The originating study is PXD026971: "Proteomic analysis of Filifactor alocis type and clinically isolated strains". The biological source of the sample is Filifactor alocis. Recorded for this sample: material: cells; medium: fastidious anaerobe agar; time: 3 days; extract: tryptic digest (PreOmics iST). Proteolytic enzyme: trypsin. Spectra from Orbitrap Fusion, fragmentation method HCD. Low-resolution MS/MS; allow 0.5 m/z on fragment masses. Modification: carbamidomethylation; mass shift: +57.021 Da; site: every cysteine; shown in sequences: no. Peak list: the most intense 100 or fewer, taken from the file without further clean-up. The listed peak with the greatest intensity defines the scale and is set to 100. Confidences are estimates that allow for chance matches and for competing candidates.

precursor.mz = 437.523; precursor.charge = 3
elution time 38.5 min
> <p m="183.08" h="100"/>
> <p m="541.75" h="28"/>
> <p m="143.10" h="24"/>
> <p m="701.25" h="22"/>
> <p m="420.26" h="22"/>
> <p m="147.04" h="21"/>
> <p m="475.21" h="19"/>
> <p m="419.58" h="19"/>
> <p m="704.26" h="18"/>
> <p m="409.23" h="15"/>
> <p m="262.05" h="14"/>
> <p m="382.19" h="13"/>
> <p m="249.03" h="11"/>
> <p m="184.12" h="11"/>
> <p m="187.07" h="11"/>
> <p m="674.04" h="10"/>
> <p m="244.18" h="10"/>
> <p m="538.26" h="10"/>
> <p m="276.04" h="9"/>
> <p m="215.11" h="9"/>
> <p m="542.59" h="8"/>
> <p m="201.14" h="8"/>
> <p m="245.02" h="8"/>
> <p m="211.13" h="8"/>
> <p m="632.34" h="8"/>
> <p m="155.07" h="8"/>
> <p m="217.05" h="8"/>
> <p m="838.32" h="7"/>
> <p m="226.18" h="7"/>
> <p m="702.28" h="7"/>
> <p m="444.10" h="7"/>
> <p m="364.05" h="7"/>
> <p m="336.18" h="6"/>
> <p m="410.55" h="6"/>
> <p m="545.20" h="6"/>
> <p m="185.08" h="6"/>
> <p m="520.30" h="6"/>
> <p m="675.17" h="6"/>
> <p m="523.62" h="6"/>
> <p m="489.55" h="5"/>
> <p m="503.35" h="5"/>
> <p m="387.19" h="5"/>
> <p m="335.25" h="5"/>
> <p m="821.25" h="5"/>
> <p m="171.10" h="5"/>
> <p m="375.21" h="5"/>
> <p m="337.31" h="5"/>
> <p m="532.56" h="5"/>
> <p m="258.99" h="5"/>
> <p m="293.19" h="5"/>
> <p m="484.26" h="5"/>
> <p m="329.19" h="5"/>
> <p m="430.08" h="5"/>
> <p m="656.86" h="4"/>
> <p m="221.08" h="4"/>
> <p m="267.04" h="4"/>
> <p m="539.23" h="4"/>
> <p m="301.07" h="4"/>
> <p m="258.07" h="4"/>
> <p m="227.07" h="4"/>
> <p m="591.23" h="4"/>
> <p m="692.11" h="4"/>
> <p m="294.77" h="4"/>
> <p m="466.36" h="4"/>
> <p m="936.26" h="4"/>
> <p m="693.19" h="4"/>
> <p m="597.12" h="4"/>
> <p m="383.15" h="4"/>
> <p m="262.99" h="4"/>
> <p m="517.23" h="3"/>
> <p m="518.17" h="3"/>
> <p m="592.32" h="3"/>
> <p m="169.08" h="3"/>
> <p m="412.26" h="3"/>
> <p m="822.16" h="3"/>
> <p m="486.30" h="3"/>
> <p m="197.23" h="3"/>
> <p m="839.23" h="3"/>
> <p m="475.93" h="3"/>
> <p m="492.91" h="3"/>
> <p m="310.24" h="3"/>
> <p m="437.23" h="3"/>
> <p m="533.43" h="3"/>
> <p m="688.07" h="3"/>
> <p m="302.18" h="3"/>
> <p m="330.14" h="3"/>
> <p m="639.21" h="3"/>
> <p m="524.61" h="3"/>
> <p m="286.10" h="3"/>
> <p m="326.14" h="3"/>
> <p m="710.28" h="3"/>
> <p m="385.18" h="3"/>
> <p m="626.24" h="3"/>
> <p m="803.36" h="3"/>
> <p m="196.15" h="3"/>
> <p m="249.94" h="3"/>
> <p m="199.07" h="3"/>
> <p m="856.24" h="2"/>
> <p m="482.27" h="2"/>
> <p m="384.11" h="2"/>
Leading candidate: EVDEHYEFDK (confidence 99%)
Modifications: none; Chemical formula: C58H79N13O22; Calculated monoisotopic mass: 1309.5463 Da; Bonds covered: 7 of 9; Organism: Filifactor alocis; Observed mass: 1309.547 Da
Assigned peaks: y1 at 147.04; a2 at 201.14; y2 at 262.05; y3 at 409.23; y6(2+) at 419.58; y7-H2O(2+) at 475.21; y4 at 538.26; y4 13C at 539.23; y8(2+) at 541.75; y5 at 701.25; y5 13C at 702.28; y6 at 838.32; y6 13C at 839.23